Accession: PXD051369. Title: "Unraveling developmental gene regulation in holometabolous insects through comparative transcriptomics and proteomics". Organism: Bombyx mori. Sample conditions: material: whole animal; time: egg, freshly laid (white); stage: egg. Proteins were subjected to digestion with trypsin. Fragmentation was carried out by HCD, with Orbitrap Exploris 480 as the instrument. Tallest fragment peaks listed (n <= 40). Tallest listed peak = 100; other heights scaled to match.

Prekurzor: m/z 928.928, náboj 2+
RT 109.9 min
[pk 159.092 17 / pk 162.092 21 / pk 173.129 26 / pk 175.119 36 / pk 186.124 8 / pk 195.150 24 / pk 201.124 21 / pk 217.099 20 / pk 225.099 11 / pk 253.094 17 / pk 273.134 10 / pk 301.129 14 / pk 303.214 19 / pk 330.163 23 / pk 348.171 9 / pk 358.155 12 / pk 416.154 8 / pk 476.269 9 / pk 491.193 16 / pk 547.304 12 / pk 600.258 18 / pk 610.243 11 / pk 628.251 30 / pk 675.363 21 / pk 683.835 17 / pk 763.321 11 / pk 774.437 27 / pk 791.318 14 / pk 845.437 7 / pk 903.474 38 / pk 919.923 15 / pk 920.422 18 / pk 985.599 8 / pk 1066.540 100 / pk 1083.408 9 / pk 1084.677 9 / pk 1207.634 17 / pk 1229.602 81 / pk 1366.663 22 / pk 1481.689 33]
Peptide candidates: {"(ac)-FWDHYYEVQAGMLR": 0.85}
Molecular formula: C87H117N21O23S
Monoisotopic mass: 1855.8352 Da
Matched intensity: 76%
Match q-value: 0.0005
Precursor neutral mass: 1855.841 Da
Order taken from the database: F1-W2, G11-L13
Annotated peaks:
mz,ion
175.119,y1
476.269,y4
547.304,y5
675.363,y6
774.437,y7
903.474,y8
1066.540,y9
1229.602,y10
1366.663,y11
683.835,y11 2+
1481.689,y12
491.193,b3
628.251,b4
791.318,b5
358.155,b2-H2O
610.243,b4-H2O
162.092,a1
348.171,a2
600.258,a4
763.321,a5
919.923,precursor-H2O 2+
920.422,precursor-NH3 2+
225.099,int DH-CO
253.094,int DH
273.134,int HY-CO
301.129,int HY
159.092,Imm-W